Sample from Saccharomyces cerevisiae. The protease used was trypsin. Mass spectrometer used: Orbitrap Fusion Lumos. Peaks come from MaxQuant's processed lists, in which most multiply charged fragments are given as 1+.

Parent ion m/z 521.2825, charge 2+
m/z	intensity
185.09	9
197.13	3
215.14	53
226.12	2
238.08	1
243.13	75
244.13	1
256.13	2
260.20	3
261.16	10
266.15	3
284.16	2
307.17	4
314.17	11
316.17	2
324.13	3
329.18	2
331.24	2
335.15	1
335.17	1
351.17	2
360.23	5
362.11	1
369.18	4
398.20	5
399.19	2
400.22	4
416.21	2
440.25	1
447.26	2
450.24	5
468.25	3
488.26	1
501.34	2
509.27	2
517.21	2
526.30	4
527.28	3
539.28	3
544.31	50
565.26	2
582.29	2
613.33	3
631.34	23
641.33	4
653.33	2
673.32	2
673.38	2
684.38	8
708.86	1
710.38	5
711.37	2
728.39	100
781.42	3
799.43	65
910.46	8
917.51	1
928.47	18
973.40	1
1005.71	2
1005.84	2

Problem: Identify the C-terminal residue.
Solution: Lysine [K].

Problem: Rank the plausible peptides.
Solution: IEAPSPSVNK (very high)

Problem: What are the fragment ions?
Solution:
ion	m/z
y7	728.39
b2	243.13
y8	799.43
a2	215.14
y5	544.31
y6	631.34
y9	928.47
b3	314.17
y2	261.16
PS internal	185.09
y9-H2O	910.46
y3	360.23
y7-H2O	710.38
PSVN internal	398.20
y8++	400.22
y6-H2O++	307.17
y5-H2O	526.30
PSPS internal	369.18
PSPSV internal	468.25
PSV-H2O internal	266.15
y5-NH3	527.28
y6-H2O	613.33
APS internal	256.13
PSV internal	284.16
y7-NH3	711.37
y4	447.26
y6++	316.17
PSPSVN internal	582.29
y2-NH3	244.13

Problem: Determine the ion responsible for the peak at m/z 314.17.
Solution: The identity of the m/z 314.17 peak is b3: the first 3 residues (IEA), charge 1+.

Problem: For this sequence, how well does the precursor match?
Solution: The mass error is +0.2 ppm, as the calculated m/z is 521.2824.

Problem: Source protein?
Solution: Nucleolar protein NET1 (NET1, P47035), residues 1028 to 1037.

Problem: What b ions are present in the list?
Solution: b2 and b3.